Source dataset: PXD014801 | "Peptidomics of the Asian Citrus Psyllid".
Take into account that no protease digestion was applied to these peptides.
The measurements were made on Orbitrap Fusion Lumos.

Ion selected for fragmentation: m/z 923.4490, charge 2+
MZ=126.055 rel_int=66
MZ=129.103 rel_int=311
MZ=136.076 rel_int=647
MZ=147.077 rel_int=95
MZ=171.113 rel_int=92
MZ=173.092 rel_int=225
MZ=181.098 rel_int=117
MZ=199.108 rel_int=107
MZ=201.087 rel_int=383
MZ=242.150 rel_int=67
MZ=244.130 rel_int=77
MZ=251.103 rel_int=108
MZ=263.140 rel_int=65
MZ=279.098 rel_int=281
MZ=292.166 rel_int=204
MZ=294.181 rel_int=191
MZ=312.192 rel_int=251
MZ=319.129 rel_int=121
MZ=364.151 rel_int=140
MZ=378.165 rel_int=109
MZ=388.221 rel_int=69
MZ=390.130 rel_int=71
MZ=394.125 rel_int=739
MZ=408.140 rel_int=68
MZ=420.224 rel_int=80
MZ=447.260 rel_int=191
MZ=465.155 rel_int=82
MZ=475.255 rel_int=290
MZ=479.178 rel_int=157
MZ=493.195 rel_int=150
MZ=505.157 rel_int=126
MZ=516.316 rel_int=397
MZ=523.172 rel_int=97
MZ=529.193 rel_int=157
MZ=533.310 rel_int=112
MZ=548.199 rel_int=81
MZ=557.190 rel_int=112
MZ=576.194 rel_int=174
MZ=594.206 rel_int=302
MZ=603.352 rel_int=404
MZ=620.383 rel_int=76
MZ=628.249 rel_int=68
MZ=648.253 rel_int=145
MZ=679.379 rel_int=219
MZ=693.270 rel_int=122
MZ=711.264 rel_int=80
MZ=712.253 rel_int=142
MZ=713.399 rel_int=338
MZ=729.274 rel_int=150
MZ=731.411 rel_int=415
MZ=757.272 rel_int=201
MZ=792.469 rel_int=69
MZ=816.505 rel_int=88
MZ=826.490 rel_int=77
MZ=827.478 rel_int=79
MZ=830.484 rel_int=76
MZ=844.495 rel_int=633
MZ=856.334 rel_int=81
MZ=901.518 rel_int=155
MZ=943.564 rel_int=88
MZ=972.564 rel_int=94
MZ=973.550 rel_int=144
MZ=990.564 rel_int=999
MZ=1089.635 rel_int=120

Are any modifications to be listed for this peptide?
No, nothing to report.

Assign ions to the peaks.
immonium Y = 136.076; y2 = 147.077; a2 = 173.092; b2 = 201.087; y3-18 = 242.150; int(PTL-18) = 294.181; int(PTL) = 312.192; b3 = 364.151; int(DYV) = 378.165; y4 = 388.221; int(EYD-18) = 390.130; int(YDD) = 394.125; int(EYD) = 408.140; int(YKQ) = 420.224; y8^2+ = 447.260; int(PTLY) = 475.255; b4 = 479.178; int(DDYV) = 493.195; y5 = 516.316; int(EYDD) = 523.172; int(LYKQ) = 533.310; int(YDDY) = 557.190; b5-18 = 576.194; b5 = 594.206; int(PTLYK) = 603.352; y6 = 679.379; a6 = 729.274; int(PTLYKQ) = 731.411; b6 = 757.272; y7 = 792.469; b7 = 856.334; y9 = 990.564; y10 = 1089.635

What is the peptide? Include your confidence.
AEYDDYVPTLYKQLGA (confidence 99%)

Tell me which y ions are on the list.
y2, y4, y5, y6, y7, y8, y9 and y10.

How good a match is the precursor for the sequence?
The calculated value is m/z 923.4489, and the resulting error is +0.1 ppm.

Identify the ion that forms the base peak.
m/z 990.564 = y9; the last 9 residues (PTLYKQLGA), charge 1+.

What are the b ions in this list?
b2, b3, b4, b5, b6 and b7.